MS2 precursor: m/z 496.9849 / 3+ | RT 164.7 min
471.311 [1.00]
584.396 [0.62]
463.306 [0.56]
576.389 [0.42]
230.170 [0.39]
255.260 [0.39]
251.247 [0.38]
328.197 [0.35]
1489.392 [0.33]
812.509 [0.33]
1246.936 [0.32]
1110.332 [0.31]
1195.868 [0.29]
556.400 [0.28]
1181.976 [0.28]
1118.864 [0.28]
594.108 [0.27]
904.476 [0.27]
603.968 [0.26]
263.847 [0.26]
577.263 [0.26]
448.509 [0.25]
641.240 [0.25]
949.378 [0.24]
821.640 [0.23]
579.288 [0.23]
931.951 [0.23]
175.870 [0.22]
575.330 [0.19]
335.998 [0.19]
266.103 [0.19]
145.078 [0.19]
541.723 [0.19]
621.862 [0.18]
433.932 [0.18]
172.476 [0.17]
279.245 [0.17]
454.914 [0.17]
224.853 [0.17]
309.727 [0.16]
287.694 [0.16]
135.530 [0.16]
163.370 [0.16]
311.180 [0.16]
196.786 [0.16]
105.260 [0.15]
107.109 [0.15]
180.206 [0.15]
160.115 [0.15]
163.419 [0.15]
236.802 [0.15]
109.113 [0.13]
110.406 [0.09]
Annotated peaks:
463.31 → y2
576.39 → y3
471.31 → b2
584.40 → b3
812.51 → b5
556.40 → a3
230.17 → cleaved tag
First choice: [+229.1629]-LQILDTLSK[+229.1629]
Chance of being right: 0.98
Molecular formula: C62[13C]8H123N13[15N]2O19 | Mass error: -0.0 ppm | Backbone bonds with an ion: 5 of 8 | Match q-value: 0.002 | Species: Mytilus galloprovincialis

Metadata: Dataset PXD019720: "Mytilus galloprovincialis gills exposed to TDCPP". Sample from Mytilus galloprovincialis. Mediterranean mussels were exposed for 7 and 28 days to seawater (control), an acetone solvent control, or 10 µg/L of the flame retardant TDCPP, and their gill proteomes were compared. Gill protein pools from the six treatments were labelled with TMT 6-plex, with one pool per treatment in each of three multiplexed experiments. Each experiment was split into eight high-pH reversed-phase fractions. Sample details: run type: fraction series; material: gills; mixed conditions: control, solvent control (acetone) and TDCPP 10 µg/L at 7 and 28 days; extract: high pH reversed-phase peptide fraction; fraction: fraction 7. The peptides come from proteins digested with trypsin. Instrument | LTQ Orbitrap Elite.